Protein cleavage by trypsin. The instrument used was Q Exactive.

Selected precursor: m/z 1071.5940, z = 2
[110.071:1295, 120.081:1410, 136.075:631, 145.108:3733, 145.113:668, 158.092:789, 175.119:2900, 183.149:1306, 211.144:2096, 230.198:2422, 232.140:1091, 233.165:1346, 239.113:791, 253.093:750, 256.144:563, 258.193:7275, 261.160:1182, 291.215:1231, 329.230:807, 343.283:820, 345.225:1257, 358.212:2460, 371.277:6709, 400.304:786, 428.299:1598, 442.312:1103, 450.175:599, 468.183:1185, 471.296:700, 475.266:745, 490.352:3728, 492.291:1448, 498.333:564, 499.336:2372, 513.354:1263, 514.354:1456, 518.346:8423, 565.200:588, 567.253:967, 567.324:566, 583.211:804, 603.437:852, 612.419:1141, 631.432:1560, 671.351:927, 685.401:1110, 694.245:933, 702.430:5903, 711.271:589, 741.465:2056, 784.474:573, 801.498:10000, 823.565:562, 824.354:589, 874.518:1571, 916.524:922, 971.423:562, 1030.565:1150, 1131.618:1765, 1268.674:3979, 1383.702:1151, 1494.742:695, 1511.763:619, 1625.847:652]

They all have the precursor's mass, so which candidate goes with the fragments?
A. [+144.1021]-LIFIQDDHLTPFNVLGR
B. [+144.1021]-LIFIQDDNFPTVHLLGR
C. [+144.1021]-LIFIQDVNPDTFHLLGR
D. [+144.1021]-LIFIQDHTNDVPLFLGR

D - [+144.1021]-LIFIQDHTNDVPLFLGR. Matched b and y ion counts: 11 for A, 11 for B, 11 for C and 18 for D.

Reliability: 99%
Assigned peaks: y7 = 801.498, b3 = 518.346, b1 = 258.193, b2 = 371.277, y6 = 702.430, y11 = 1268.674, tag ion = 145.108, a3 = 490.352, y1 = 175.119, int PLF = 358.212, a1 = 230.198, int PL = 211.144, y10 = 1131.618, b6 = 874.518, b4 = 631.432, y4 = 492.291, immonium F = 120.081, int IF-CO = 233.165, int PL-CO = 183.149, immonium H = 110.071, y3 = 345.225, int DHTN = 468.183, int IF = 261.160, y12 = 1383.702, y9 = 1030.565, y6-NH3 = 685.401, y2 = 232.140, b10^2 = 671.351, y8 = 916.524, a4 = 603.437, a2 = 343.283, int HT = 239.113, y1-NH3 = 158.092, int DH = 253.093, y4-NH3 = 475.266, int PLFL = 471.296, y13-NH3 = 1494.742, y13 = 1511.763, y7-NH3 = 784.474